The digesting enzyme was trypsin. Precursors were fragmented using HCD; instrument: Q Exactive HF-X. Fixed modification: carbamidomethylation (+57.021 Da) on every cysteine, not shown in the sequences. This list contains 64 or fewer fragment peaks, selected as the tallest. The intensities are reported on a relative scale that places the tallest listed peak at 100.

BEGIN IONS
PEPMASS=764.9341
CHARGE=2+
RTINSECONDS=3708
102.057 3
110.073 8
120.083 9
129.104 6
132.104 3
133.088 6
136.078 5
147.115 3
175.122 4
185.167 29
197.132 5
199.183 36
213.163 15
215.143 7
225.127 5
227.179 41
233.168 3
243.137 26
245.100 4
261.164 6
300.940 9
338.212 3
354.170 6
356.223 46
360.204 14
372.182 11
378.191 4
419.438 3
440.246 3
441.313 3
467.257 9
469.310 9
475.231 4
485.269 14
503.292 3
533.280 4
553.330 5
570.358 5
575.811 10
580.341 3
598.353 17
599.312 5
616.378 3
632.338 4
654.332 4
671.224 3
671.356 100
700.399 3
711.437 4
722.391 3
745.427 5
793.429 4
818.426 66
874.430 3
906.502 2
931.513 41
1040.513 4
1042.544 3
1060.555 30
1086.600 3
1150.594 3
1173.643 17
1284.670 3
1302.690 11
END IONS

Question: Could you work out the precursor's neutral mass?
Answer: First m/z − 1.00728, then × 2: 1527.854 Da.

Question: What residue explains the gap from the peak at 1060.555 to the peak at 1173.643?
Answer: Observed 113.088, residue mass 113.084, matched to leucine or isoleucine (L/I).

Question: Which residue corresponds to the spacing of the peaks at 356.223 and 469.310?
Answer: It works out to 113.087, which fits leucine or isoleucine (L/I) (residue mass 113.084).

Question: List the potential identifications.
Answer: LLELELFPVDNAR
Confidence: 99%
Alternatives: none found

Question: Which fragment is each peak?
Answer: y1 at 175.122, y3 at 360.204, y4 at 475.231, y6 at 671.356, y7 at 818.426, y8 at 931.513, y9 at 1060.555, y10 at 1173.643, y11 at 1302.690, b2 at 227.179, b3 at 356.223, b4 at 469.310, b5 at 598.353, b6 at 711.437, y6-17 at 654.332, y9-18 at 1042.544, y11-18 at 1284.670, b3-18 at 338.212, b5-18 at 580.341, a2 at 199.183, a4 at 441.313, a5 at 570.358, internal PV at 197.132, internal LE-28 at 215.143, internal LE-18 at 225.127, internal LF-28 at 233.168, internal LE at 243.137, internal LF at 261.164, internal ELE-18 at 354.170, internal ELE at 372.182, internal LELE at 485.269, internal LELF at 503.292, imm E at 102.057, imm F at 120.083

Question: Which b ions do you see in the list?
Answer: b2, b3, b4, b5 and b6.

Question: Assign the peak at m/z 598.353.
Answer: The peak at m/z 598.353 comes from b5, that is, the first 5 residues (LLELE), charge 1+.

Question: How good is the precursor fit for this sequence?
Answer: A theoretical m/z of 764.9221 puts the error at +15.7 ppm.

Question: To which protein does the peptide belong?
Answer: PD-(D/E)XK motif protein (MX635_10175, A0AAW8REZ8, Carnobacterium divergens), residues 236 to 248.